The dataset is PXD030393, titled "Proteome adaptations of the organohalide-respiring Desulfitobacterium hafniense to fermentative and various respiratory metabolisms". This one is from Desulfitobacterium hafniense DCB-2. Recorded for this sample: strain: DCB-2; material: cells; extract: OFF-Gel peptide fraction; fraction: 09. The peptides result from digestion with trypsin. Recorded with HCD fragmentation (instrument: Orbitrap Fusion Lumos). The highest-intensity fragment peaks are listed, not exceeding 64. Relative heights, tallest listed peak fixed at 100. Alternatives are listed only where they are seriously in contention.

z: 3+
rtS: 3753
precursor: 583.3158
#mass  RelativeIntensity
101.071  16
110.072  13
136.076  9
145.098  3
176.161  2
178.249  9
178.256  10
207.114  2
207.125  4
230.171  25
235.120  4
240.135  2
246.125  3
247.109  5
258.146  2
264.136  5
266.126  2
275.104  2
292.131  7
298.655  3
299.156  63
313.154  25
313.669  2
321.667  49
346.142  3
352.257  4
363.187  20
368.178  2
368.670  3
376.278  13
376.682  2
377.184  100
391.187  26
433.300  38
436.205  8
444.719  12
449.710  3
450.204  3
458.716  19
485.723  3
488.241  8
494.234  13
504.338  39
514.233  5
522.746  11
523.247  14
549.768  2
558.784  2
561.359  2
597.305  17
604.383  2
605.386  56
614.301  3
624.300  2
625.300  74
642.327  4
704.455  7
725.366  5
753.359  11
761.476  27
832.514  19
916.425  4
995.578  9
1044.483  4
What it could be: no confident match
Precursor neutral mass: 1746.926 Da